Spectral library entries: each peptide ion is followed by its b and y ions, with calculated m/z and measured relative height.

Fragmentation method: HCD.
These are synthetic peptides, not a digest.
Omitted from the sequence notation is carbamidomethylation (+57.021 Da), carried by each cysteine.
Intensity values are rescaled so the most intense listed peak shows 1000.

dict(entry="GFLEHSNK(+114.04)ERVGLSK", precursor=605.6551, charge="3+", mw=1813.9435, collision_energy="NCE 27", ms2=[(147.113, 220, "y1+"), (205.097, 210, "b2+"), (234.145, 160, "y2+"), (318.181, 170, "b3+"), (447.224, 60, "b4+"), (572.825, 70, "y9++"), (584.283, 140, "b5+"), (616.341, 410, "y10++"), (684.871, 1000, "y11++"), (706.357, 60, "b11++"), (734.868, 100, "b12++"), (749.392, 670, "y12++"), (791.410, 250, "b13++"), (805.934, 730, "y13++"), (834.926, 290, "b14++"), (1144.643, 50, "y9+")])

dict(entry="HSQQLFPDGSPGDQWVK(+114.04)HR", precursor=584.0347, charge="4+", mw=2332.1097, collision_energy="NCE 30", ms2=[(175.119, 90, "y1+"), (225.098, 30, "b2+"), (241.111, 100, "b4++"), (297.653, 90, "b5++"), (312.178, 70, "y2+"), (327.196, 10, "y4++"), (353.157, 40, "b3+"), (371.188, 30, "b6++"), (412.879, 10, "y9+++"), (481.215, 550, "b4+"), (484.265, 30, "y6++"), (531.590, 340, "y13+++"), (541.778, 20, "y7++"), (554.316, 140, "y3+"), (570.289, 10, "y8++"), (580.613, 20, "y14+++"), (594.299, 700, "b5+"), (618.815, 460, "y9++"), (653.384, 80, "y4+"), (662.331, 50, "y10++"), (690.842, 230, "y11++"), (741.368, 240, "b6+"), (748.355, 230, "y12++"), (796.882, 1000, "y13++"), (839.464, 80, "y5+"), (870.416, 60, "y14++"), (967.522, 90, "y6+"), (1082.549, 20, "y7+"), (1139.570, 20, "y8+"), (1236.623, 110, "y9+")])

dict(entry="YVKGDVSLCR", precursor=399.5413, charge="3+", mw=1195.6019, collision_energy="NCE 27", ms2=[(175.119, 210, "y1+"), (224.620, 90, "y3++"), (263.139, 90, "b2+"), (268.136, 70, "y4++"), (282.145, 140, "b5++"), (335.150, 880, "y2+"), (375.195, 30, "b7++"), (448.234, 830, "y3+"), (467.742, 240, "y8++"), (535.266, 1000, "y4+"), (563.282, 380, "b5+"), (634.334, 90, "y5+"), (662.351, 170, "b6+"), (749.383, 60, "b7+"), (806.383, 150, "y7+")])

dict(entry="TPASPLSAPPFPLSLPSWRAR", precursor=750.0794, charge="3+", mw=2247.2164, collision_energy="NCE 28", ms2=[(175.119, 20, "y1+"), (199.108, 70, "b2+"), (270.145, 130, "b3+"), (357.177, 280, "b4+"), (567.314, 30, "b6+"), (591.841, 20, "y10++"), (654.346, 20, "b7+"), (713.901, 30, "y12++"), (725.383, 40, "b8+"), (762.428, 530, "y13++"), (772.421, 30, "y6+"), (797.946, 160, "y14++"), (841.462, 270, "y15++"), (898.004, 100, "y16++"), (946.531, 1000, "y17++"), (990.047, 210, "y18++"), (1025.565, 150, "y19++")])

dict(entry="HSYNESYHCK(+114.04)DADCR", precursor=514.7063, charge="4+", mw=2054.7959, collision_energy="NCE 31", ms2=[(175.119, 40, "y1+"), (225.098, 250, "b2+"), (251.606, 10, "b4++"), (261.110, 40, "y4++"), (316.127, 50, "b5++"), (335.150, 1000, "y2+"), (340.139, 50, "b8+++"), (359.643, 20, "b6++"), (388.162, 270, "b3+"), (392.494, 20, "y8+++"), (450.177, 560, "y3+"), (474.195, 60, "b10+++"), (502.204, 580, "b4+"), (509.704, 60, "b8++"), (512.537, 80, "b11+++"), (519.708, 70, "y7++"), (521.214, 590, "y4+"), (536.216, 30, "b12+++"), (574.558, 30, "b13+++"), (588.238, 350, "y8++"), (589.720, 110, "b9++"), (631.247, 340, "b5+"), (636.241, 320, "y5+"), (669.769, 390, "y9++"), (710.789, 60, "b10++"), (713.285, 440, "y10++"), (718.279, 100, "b6+"), (768.302, 50, "b11++"), (777.807, 140, "y11++"), (834.828, 50, "y12++"), (878.378, 40, "y6+"), (881.342, 60, "b7+"), (1038.409, 90, "y7+")])

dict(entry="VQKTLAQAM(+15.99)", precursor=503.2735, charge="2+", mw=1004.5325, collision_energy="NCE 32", ms2=[(166.053, 1000, "y1+"), (228.134, 140, "b2+"), (237.090, 400, "y2+"), (321.203, 20, "b6++"), (356.229, 30, "b3+"), (365.149, 30, "y3+"), (436.186, 40, "y4+"), (457.277, 70, "b4+"), (570.361, 50, "b5+"), (641.398, 50, "b6+"), (769.457, 30, "b7+"), (778.413, 120, "y7+"), (840.494, 30, "b8+"), (906.471, 40, "y8+")])

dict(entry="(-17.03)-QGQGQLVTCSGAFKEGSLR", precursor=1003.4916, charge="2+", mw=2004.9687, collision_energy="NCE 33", ms2=[(169.061, 30, "b2+"), (175.119, 110, "y1+"), (288.203, 30, "y2+"), (297.119, 820, "b3+"), (354.141, 560, "b4+"), (375.235, 40, "y3+"), (432.257, 310, "y4+"), (482.199, 1000, "b5+"), (526.280, 10, "y10++"), (561.299, 160, "y5+"), (595.283, 670, "b6+"), (606.296, 30, "y11++"), (656.819, 100, "y12++"), (689.394, 130, "y6+"), (694.352, 70, "b7+"), (706.354, 50, "y13++"), (762.896, 40, "y14++"), (795.400, 30, "b8+"), (836.462, 110, "y7+"), (855.436, 10, "y16++"), (907.500, 50, "y8+"), (964.521, 160, "y9+"), (1051.553, 200, "y10+"), (1211.584, 230, "y11+"), (1312.631, 630, "y12+"), (1411.700, 260, "y13+"), (1524.784, 110, "y14+")])

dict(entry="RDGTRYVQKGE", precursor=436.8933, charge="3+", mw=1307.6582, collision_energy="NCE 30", ms2=[(148.060, 333, "y1+"), (205.082, 364, "y2+"), (272.135, 91, "b2+"), (293.656, 151, "b5++"), (333.177, 121, "y3+"), (375.188, 121, "b6++"), (424.722, 424, "b7++"), (430.204, 30, "b4+"), (461.235, 61, "y4+"), (488.752, 849, "b8++"), (519.272, 61, "y9++"), (552.799, 1000, "b9++"), (560.304, 30, "y5+"), (581.310, 242, "b10++")])

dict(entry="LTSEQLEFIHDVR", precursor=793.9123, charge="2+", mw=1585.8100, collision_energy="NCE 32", ms2=[(175.119, 150, "y1+"), (215.139, 180, "b2+"), (274.187, 1000, "y2+"), (302.171, 20, "b3+"), (389.214, 200, "y3+"), (431.214, 60, "b4+"), (514.780, 20, "y8++"), (526.273, 440, "y4+"), (559.272, 100, "b5+"), (578.809, 40, "y9++"), (639.357, 260, "y5+"), (643.330, 50, "y10++"), (672.356, 40, "b6+"), (686.846, 130, "y11++"), (737.370, 90, "y12++"), (786.426, 490, "y6+"), (801.399, 30, "b7+"), (915.468, 690, "y7+"), (948.467, 50, "b8+"), (1028.552, 540, "y8+"), (1061.551, 10, "b9+"), (1156.611, 260, "y9+"), (1198.610, 20, "b10+"), (1285.654, 110, "y10+"), (1313.637, 90, "b11+"), (1372.686, 260, "y11+"), (1412.706, 10, "b12+"), (1473.733, 30, "y12+")])

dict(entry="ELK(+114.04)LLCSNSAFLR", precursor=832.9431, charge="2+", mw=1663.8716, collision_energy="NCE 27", ms2=[(175.119, 130, "y1+"), (288.203, 70, "y2+"), (435.271, 120, "y3+"), (485.272, 360, "b3+"), (593.341, 70, "y5+"), (598.356, 90, "b4+"), (707.383, 80, "y6+"), (711.440, 130, "b5+"), (711.880, 480, "y11++"), (794.416, 290, "y7+"), (871.471, 80, "b6+"), (954.446, 1000, "y8+"), (1067.530, 990, "y9+"), (1180.614, 840, "y10+")])

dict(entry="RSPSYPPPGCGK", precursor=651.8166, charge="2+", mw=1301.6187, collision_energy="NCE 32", ms2=[(147.113, 81, "y1+"), (204.134, 189, "y2+"), (244.140, 54, "b2+"), (344.674, 216, "b6++"), (364.165, 135, "y3+"), (393.201, 54, "b7++"), (421.186, 27, "y4+"), (428.225, 81, "b4+"), (518.239, 243, "y5+"), (591.289, 1000, "b5+"), (615.292, 459, "y6+"), (688.341, 270, "b6+"), (712.345, 703, "y7+"), (785.394, 108, "b7+"), (875.408, 27, "y8+"), (939.468, 135, "b9+"), (1059.493, 54, "y10+"), (1099.499, 108, "b10+"), (1156.520, 81, "b11+")])

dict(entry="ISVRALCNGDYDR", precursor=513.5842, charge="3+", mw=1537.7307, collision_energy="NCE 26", ms2=[(175.119, 40, "y1+"), (201.123, 80, "b2+"), (290.146, 10, "y2+"), (400.726, 20, "b7++"), (453.209, 130, "y3+"), (456.293, 10, "b4+"), (457.747, 10, "b8++"), (486.258, 20, "b9++"), (527.330, 70, "b5+"), (543.772, 10, "b10++"), (568.236, 80, "y4+"), (620.280, 60, "y10++"), (625.258, 170, "y5+"), (640.414, 100, "b6+"), (669.815, 370, "y11++"), (713.331, 1000, "y12++"), (739.301, 150, "y6+"), (800.445, 40, "b7+"), (899.331, 40, "y7+")])